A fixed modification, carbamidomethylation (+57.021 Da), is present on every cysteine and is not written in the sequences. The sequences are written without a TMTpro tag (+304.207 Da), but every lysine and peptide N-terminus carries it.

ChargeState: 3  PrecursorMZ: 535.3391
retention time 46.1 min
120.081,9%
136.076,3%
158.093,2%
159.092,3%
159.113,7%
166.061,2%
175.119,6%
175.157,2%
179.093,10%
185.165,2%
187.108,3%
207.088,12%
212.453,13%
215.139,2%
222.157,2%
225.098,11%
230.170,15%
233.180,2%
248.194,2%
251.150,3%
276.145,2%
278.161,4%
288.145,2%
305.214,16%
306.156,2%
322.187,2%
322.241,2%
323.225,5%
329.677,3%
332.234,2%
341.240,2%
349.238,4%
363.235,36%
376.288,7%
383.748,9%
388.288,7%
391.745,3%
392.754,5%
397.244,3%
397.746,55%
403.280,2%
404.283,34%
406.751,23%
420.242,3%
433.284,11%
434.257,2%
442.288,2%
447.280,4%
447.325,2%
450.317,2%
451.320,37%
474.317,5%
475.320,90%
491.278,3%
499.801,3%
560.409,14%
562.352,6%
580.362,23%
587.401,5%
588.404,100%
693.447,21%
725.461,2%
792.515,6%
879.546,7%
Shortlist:
#1 VAIHSVLEK [near certain]
Formula: C61[13C]14H128N14[15N]4O19; Theoretical neutral mass: 1602.9954 Da; Explained intensity: 77%; From protein: Plexin C1 (Plxnc1, A0A8I5ZKT8); Stretches of unproven order: none
Identified fragments:
159.113,internal-SV-28
187.108,internal-SV
207.088,internal-HS-18
225.098,internal-HS
251.150,internal-IH
305.214,whole tag
322.187,internal-AIH
363.235,b4^2
376.288,a1
397.746,b5-18^2
404.283,b1
406.751,b5^2
447.280,b6-18^2
447.325,a2
451.320,y1
475.320,b2
499.801,y6-18^2
560.409,a3
562.352,y2-18
580.362,y2
588.404,b3
693.447,y3
725.461,b4
792.515,y4
879.546,y5

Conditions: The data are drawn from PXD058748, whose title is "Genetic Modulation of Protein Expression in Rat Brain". Species sampled: Rattus norvegicus. Cleaved with trypsin. Instrument = Orbitrap Fusion; fragmentation = HCD.